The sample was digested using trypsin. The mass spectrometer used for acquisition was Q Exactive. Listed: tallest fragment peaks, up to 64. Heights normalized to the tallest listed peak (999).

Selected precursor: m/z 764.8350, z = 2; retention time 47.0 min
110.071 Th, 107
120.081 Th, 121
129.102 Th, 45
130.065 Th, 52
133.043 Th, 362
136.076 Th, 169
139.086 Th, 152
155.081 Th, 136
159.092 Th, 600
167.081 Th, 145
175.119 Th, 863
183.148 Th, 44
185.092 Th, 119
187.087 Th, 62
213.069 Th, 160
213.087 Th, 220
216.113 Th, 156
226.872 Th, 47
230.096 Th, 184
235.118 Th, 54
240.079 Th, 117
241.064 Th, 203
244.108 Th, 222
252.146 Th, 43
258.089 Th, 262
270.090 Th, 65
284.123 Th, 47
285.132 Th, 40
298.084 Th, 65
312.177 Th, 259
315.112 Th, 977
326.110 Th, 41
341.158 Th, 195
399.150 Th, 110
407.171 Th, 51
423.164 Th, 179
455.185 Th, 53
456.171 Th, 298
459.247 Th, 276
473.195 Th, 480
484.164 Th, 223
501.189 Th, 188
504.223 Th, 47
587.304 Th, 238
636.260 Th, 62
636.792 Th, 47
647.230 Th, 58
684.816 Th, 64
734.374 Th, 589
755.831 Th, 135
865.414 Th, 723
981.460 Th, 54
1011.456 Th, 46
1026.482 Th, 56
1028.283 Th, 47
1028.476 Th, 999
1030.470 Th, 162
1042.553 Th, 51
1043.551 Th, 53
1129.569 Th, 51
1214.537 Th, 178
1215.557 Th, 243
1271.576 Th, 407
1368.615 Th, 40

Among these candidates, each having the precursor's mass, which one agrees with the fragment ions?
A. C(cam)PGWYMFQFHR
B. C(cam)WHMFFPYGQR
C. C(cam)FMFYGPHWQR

A

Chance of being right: 99%
Peaks accounted for: 1028.476 -> y7; 315.112 -> b3; 175.119 -> y1; 865.414 -> y6; 159.092 -> immonium W; 734.374 -> y5; 473.195 -> a4; 1271.576 -> y9; 133.043 -> a1; 459.247 -> y3; 258.089 -> b2; 312.177 -> y2; 587.304 -> y4; 244.108 -> int(GW); 341.158 -> int(PGW); 501.189 -> b4; 230.096 -> a2; 1214.537 -> y8; 136.076 -> immonium Y; 216.113 -> int(GW-CO); 155.081 -> int(PG); 755.831 -> parent-H2O++; 120.081 -> immonium F; 240.079 -> b2-H2O; 110.071 -> immonium H; 684.816 -> y10++; 407.171 -> int(GWY); 504.223 -> int(PGWY); 1011.456 -> y7-NH3; 1368.615 -> y10; 285.132 -> int(FH)